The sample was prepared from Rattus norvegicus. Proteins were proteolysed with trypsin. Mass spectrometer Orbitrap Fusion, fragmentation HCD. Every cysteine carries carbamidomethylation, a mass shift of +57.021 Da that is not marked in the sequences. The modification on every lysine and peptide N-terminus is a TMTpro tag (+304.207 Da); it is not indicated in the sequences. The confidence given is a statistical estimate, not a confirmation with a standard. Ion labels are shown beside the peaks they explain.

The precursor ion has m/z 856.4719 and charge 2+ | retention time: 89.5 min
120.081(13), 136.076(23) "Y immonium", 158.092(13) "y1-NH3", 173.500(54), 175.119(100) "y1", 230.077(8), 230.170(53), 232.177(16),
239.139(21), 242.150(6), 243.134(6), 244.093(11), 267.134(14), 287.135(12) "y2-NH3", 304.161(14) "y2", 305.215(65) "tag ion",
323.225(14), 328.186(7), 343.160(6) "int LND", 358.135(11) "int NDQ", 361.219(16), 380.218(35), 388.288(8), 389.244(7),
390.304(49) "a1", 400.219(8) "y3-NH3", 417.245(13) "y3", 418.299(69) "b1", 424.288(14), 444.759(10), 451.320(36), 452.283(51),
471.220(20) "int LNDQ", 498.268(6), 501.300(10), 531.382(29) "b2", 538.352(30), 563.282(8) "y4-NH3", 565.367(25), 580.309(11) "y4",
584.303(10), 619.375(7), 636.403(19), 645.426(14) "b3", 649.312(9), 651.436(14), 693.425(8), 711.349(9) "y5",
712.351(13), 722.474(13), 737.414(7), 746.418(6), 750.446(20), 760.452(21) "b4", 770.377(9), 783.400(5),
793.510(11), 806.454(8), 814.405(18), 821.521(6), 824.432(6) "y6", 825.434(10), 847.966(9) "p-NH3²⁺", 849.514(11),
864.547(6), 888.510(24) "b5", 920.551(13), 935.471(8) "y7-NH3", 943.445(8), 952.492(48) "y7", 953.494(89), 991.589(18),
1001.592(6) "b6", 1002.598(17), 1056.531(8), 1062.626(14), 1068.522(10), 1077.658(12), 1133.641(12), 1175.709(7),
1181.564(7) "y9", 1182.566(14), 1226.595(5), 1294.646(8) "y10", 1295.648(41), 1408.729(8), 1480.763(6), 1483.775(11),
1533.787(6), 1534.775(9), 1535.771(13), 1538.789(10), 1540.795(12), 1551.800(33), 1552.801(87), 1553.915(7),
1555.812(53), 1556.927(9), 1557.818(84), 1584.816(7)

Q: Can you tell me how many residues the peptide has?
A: Number of residues: 11.

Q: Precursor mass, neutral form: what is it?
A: Neutral mass = 2 × (m/z − 1.00728) = 1710.929 Da.

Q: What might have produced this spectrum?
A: ILNDQLMYLER, probability 0.99

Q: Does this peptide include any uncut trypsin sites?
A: Count: 0.

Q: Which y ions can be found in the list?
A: y1, y2, y3, y4, y5, y6, y7, y9 and y10.